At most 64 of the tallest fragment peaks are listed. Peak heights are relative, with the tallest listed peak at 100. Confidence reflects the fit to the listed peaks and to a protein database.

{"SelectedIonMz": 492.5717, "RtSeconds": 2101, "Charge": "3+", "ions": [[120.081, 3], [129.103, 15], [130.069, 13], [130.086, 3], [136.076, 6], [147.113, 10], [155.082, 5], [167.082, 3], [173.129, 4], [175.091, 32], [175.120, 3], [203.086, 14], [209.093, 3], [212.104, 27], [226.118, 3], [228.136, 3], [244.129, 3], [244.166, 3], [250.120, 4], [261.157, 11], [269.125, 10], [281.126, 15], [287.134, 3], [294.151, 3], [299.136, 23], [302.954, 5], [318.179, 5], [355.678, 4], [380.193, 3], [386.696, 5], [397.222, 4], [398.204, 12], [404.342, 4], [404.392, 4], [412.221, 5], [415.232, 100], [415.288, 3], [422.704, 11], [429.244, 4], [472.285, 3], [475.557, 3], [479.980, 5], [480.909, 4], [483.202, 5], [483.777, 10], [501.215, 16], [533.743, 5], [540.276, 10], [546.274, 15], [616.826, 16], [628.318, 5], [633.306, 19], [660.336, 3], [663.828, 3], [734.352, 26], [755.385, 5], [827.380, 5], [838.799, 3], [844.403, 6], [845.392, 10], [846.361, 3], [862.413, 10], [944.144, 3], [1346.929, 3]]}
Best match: MAPNSLQTSMPGNK
Confidence: 99%
Other contenders: none found
Calculated mass: 1474.6908 Da
Precursor error: +1.6 ppm
Matched intensity: 72%
Precursor neutral mass: 1474.693 Da
Order taken from the database: M1-A2, P3-S5
Fragment assignments: y1 (147.113), y2 (261.157), y3 (318.179), y4 (415.232), y5 (546.274), y6 (633.306), y7 (734.352), y8 (862.413), b2 (203.086), b5 (501.215), y1-H2O (129.103), y1-NH3 (130.086), y2-NH3 (244.129), y4-H2O (397.222), y4-NH3 (398.204), y8-H2O (844.403), y8-NH3 (845.392), y8-H2O(2+) (422.704), y13-H2O(2+) (663.828), b5-H2O (483.202), a2 (175.091), int(PG) (155.082), int(PN) (212.104), int(PGN) (269.125), int(PNS-H2O) (281.126), int(PNS) (299.136), int(PNSL) (412.221), int(PNSLQ) (540.276)

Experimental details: The sample derives from Homo sapiens. Peptides were fragmented with HCD.